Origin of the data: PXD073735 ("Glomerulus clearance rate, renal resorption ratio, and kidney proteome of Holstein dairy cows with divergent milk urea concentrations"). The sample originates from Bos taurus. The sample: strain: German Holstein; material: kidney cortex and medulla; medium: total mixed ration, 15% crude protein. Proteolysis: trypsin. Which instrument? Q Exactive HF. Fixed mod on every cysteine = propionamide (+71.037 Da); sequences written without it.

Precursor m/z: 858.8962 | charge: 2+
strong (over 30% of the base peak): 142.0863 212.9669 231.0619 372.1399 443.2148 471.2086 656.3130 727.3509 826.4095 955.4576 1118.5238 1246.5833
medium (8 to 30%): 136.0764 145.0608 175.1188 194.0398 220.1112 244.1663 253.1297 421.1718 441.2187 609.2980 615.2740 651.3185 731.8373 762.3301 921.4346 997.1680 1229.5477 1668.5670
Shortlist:
  (+42.01)-VDDVQYEVASQHER - 0.99
Modified residues: acetylation on the N-terminus
Monoisotopic mass: 1715.7751 Da
Mass error: +1.6 ppm
Share of listed intensity explained: 75%
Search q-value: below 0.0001
From protein: Solute carrier family 7 member 7 (SLC7A7, A0A3Q1LXY7)
Protein positions: 34-47
Species: Bos taurus
Observed mass: 1715.778 Da
Residues the ladder does not order: S10-Q11, H12-E13
Fragment assignments: y1+ +R = 175.1188, y3+ +HE = 441.2187, y5+ +SQ = 656.3130, y6+ +A = 727.3509, y7+ +V = 826.4095, y8+ +E = 955.4576, y9+ +Y = 1118.5238, y10+ +Q = 1246.5833, b1+ +(+42.01)-V = 142.0863, b3+ +DD = 372.1399, b4+ +V = 471.2086, b6+ +QY = 762.3301, y10-NH3+ = 1229.5477, a4+ = 443.2148, internal-DD = 231.0619, internal-QYE = 421.1718, imm(Y) = 136.0764